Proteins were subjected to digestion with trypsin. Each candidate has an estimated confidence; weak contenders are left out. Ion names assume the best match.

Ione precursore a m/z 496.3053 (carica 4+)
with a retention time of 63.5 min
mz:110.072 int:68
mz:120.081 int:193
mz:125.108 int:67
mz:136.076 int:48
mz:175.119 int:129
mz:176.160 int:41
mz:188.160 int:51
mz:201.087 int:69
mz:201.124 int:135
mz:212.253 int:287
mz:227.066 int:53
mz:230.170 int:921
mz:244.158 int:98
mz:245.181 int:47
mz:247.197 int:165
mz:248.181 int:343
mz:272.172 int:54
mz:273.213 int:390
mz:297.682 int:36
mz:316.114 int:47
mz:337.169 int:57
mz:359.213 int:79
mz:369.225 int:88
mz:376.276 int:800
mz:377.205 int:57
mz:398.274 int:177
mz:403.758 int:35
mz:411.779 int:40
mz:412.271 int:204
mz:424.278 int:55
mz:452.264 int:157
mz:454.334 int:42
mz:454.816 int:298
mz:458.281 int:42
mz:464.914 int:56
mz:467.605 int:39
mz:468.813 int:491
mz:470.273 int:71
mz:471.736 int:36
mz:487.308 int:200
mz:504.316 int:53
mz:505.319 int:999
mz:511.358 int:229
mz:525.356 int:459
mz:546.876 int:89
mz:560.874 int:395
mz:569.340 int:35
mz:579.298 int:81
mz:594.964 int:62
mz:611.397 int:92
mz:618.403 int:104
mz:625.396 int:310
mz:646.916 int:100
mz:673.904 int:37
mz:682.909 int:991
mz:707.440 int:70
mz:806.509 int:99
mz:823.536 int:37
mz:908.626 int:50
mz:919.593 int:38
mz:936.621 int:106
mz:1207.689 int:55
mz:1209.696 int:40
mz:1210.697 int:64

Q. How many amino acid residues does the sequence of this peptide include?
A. 14 amino acid residues.

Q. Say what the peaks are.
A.
mz,ion
376.276,y1 +K(+229.16)
505.319,y2 +E
618.403,y3 +I
823.536,b6
412.271,b6++
936.621,b7 +I
468.813,b7++
525.356,b8++ +I
560.874,b9++ +A
625.396,b10++ +E
682.909,b11++ +D
487.308,y2-H2O
244.158,y2-H2O++
297.682,b4-NH3++
707.440,b5-NH3
806.509,b6-NH3
403.758,b6-NH3++
919.593,b7-NH3
673.904,b11-H2O++
273.213,a1
908.626,a7
201.087,internal AE
316.114,internal AED
230.170,cleaved tag

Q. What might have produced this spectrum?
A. (+229.16)-AGRPLVIIAEDIEK(+229.16)
Confidence: confident

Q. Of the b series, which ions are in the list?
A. b6, b7, b8, b9, b10 and b11.

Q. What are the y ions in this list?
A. y1, y2 and y3.

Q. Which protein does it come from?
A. Chaperonin GroEL (groEL, P22879), residues 242 to 255 (shared; other genes: 1).